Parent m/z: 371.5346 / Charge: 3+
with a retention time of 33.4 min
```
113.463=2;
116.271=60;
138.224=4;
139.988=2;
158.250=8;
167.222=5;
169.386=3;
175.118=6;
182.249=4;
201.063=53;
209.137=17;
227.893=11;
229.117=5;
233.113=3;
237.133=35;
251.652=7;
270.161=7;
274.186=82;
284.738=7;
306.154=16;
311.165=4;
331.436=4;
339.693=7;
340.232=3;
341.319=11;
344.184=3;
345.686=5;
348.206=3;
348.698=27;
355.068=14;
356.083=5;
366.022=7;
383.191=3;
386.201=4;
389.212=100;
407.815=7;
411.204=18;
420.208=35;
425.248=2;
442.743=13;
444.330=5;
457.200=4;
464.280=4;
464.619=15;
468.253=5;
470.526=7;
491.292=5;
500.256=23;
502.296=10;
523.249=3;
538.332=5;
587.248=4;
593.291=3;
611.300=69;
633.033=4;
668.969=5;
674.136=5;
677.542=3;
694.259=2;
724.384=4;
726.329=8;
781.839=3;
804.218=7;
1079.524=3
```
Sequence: LDLATN(-nh3)IDVR (medium)
Precursor neutral mass: 1111.582 Da
Marked peaks: y1 = 175.12, y2 = 274.19, y3 = 389.21, y4 = 502.30, y4²⁺ = 251.65, y7²⁺ = 386.20, y8²⁺ = 442.74, y9²⁺ = 500.26, b2 = 229.12, b6 = 611.30, b7 = 724.38, b6-H2O = 593.29, internal LATN(-nh3) = 383.19

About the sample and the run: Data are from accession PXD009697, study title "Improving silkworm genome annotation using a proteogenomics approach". Species: Bombyx mori. The peptides come from proteins digested with trypsin. The data come from LTQ Orbitrap.